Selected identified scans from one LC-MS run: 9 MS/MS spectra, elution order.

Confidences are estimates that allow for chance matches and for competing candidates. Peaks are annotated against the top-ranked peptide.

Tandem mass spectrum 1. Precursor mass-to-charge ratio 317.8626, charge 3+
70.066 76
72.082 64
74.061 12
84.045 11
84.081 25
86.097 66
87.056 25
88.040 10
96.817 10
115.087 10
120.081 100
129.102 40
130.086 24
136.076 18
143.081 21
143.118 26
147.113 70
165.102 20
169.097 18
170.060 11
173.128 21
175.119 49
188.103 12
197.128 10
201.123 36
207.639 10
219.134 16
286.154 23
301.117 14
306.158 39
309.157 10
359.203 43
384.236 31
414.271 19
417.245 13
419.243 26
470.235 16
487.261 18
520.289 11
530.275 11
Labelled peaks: imm(P) = 70.07, y1 = 147.11, imm(L/I) = 86.10, imm(V) = 72.08, y1-H2O = 129.10, b3 = 384.24, imm(K-NH3) = 84.08, imm(N) = 87.06, y1-NH3 = 130.09, y4 = 414.27, y1^2 = 74.06, y4^2 = 207.64
Candidate peptides:
1. LRNPGPAVK	90%

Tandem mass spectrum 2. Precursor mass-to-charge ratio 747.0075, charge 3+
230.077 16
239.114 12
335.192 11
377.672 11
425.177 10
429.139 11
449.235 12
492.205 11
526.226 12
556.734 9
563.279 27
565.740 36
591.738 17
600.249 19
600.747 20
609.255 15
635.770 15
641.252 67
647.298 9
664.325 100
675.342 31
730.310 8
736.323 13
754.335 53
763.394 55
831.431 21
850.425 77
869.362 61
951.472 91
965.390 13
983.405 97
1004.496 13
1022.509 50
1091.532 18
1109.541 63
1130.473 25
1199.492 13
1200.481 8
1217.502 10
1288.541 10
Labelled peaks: y6 = 664.33, b9 = 983.41, y9 = 951.47, y8 = 850.43, b6 = 641.25, y11 = 1109.54, b8 = 869.36, y7 = 763.39, b7 = 754.34, y10 = 1022.51, b10^2 = 565.74, y5 = 563.28, b10 = 1130.47, b11-NH3^2 = 600.75, b11-H2O^2 = 600.25, y11-H2O = 1091.53, internal-DN = 230.08, b11^2 = 609.26, b12-H2O^2 = 635.77, b9-H2O = 965.39, b11-H2O = 1199.49, b7-H2O = 736.32, y10-H2O = 1004.50, b5 = 526.23, y4 = 449.24, b2 = 239.11, y3 = 335.19, b7^2 = 377.67, b9^2 = 492.21, b4 = 425.18, b12 = 1288.54, b11 = 1217.50, b10-H2O^2 = 556.73, y6-NH3 = 647.30, b11-NH3 = 1200.48
Candidate peptides:
1. HTDATDIDNFSATSVTNNSTK	99%

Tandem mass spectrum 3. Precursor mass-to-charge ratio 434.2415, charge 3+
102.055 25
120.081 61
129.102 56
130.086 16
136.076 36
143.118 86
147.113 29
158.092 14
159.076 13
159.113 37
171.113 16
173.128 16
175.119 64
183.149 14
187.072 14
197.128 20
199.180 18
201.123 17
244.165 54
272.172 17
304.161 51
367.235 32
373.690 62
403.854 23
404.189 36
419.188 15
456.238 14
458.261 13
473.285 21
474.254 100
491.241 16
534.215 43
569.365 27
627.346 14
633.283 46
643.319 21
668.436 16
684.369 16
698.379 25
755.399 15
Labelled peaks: y1 = 175.12, y2 = 304.16, y5 = 633.28, y4 = 534.22, b5 = 569.37, imm(E) = 102.06, b6 = 668.44, y3 = 419.19, y1-NH3 = 158.09
Candidate peptides:
1. LKIDVVVDDER	98%

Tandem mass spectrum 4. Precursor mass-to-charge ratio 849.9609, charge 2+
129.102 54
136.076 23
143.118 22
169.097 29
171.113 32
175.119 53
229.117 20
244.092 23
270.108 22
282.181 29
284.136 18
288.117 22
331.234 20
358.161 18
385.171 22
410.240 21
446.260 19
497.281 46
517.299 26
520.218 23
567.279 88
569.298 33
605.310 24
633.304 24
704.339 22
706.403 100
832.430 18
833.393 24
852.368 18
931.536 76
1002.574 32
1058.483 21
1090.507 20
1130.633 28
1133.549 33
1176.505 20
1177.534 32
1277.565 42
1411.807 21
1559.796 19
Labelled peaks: y13^2 = 706.40, y8 = 931.54, y1 = 175.12, b6 = 569.30, y9 = 1002.57, internal-APL = 282.18, y10 = 1130.63, imm(Y) = 136.08, b4 = 385.17, b3-H2O = 270.11, b3 = 288.12, y13 = 1411.81, internal-PLAQ = 410.24
Candidate peptides:
1. (+42.01)-SSAPLAQAPKPSLAYR	90%

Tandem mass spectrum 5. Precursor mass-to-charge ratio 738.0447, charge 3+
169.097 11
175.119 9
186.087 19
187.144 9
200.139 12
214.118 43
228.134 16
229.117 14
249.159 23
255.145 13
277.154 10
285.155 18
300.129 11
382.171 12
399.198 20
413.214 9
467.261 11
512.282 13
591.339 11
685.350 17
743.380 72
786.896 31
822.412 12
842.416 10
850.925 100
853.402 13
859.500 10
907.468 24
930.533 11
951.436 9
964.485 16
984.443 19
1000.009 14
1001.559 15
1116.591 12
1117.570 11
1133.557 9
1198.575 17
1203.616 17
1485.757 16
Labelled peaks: y17^2 = 850.93, y14^2 = 743.38, b2 = 214.12, y15^2 = 786.90, y18^2 = 907.47, b4 = 399.20, internal-NA = 186.09, b3 = 285.16, y11 = 1203.62, y14 = 1485.76, y19^2 = 964.49, internal-NI = 228.13, y9 = 1001.56, y20^2 = 1000.01, internal-EV = 229.12, b5 = 512.28, y10 = 1116.59, internal-NI-CO = 200.14, b4-NH3 = 382.17, y16^2 = 822.41, y8 = 930.53, internal-NAN = 300.13, y17-NH3^2 = 842.42, internal-NANI = 413.21
Candidate peptides:
1. VNANIGASPNASDAAEEVNKLK	99%

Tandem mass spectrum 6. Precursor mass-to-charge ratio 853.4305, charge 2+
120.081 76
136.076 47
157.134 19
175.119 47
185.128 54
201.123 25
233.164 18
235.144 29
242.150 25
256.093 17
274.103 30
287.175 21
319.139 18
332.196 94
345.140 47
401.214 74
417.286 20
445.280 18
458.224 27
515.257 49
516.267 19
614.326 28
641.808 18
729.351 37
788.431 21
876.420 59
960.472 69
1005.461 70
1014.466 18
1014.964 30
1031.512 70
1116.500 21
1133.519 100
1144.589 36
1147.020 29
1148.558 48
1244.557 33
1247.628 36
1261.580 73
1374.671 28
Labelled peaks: y9 = 1133.52, b3 = 332.20, imm(F) = 120.08, y3 = 401.21, y10 = 1261.58, y8 = 1005.46, y7 = 876.42, b2 = 185.13, y4 = 515.26, y1 = 175.12, y6 = 729.35, y10-NH3 = 1244.56, y5 = 614.33, y11 = 1374.67, internal-LQ = 242.15, y9-NH3 = 1116.50, a4 = 417.29, a2 = 157.13, b4 = 445.28
Candidate peptides:
1. IAFLQQEFDVNPER	99%

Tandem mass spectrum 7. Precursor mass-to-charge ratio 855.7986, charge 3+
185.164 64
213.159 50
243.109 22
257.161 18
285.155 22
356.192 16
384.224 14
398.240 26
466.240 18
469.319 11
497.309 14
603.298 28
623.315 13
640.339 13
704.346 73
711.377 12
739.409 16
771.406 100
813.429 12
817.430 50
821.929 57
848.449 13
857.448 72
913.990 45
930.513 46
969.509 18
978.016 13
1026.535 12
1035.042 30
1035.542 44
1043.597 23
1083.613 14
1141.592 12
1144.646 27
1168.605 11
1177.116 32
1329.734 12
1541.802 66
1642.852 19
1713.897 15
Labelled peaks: y13^2 = 771.41, y5 = 704.35, y15^2 = 857.45, y13 = 1541.80, a2 = 185.16, y14^2 = 821.93, y6 = 817.43, b2 = 213.16, y7 = 930.51, y16^2 = 913.99, y18^2 isotope = 1035.54, y22^2 = 1177.12, y18^2 = 1035.04, y4 = 603.30, y9 = 1144.65, b5 = 398.24, y8 = 1043.60, internal-VAGG = 285.16, internal-NQ = 243.11, y14 = 1642.85, y3 = 466.24, y17-NH3^2 = 969.51, b8 = 739.41, internal-NQL = 356.19, y15 = 1713.90, b6 = 497.31, y15-H2O^2 = 848.45, y17^2 = 978.02, y21^2 = 1141.59, y18-NH3^2 = 1026.54, y11 = 1329.73, y22-NH3^2 = 1168.61
Candidate peptides:
1. IVAGGVNQLATPDNATLLITHYQR	99%

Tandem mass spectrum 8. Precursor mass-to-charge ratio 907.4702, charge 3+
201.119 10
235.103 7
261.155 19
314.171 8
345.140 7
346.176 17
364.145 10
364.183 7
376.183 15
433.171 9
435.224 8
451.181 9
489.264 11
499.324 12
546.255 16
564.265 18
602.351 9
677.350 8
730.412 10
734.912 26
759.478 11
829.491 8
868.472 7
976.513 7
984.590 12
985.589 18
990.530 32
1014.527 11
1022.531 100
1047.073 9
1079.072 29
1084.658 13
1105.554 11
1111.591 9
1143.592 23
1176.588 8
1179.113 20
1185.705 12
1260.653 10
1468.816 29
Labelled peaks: y18^2 = 1022.53, y18-CH4SO^2 = 990.53, y19^2 = 1079.07, y20^2 = 1143.59, y21^2 = 1179.11, y3 = 261.16, b5 = 564.27, b3-H2O = 346.18, b5-H2O = 546.26, y4 = 376.18, y5 = 489.26, y10 = 1105.55, y7 = 730.41, y22^2 = 1260.65, y19-CH4SO^2 = 1047.07, internal-SYAE = 451.18, y6 = 602.35, y20-CH4SO^2 = 1111.59, y11 = 1176.59, b6 = 677.35, b4 = 435.22, internal-AEL = 314.17, b3 = 364.18, y9 = 976.51
Candidate peptides:
1. LSYAELPFRPEQLAEM(+15.99)VQLIDGGK	99%

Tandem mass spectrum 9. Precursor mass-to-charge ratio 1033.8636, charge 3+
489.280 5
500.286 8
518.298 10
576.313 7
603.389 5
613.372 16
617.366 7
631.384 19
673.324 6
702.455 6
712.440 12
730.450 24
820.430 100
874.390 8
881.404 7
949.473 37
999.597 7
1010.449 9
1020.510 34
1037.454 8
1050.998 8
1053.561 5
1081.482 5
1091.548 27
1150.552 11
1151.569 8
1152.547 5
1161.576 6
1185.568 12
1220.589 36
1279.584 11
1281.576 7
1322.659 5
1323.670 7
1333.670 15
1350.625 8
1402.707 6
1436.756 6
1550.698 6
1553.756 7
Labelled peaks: y8 = 820.43, y9 = 949.47, y12 = 1220.59, y10 = 1020.51, y11 = 1091.55, b7 = 730.45, b6 = 631.38, b6-H2O = 613.37, y13 = 1333.67, b7-H2O = 712.44, y23^2 = 1185.57, b5 = 518.30, b5-H2O = 500.29, y20^2 = 1051.00, y6 = 576.31, y15 = 1553.76, a7 = 702.46, a6 = 603.39, y5 = 489.28
Candidate peptides:
1. LVTFGIVPTAPETGYGYIEAAEPFSGGSLR	90%

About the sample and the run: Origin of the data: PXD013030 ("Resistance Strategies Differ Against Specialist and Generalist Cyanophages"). Peptides were generated by digestion with trypsin. Fragmentation: HCD; instrument: Q Exactive.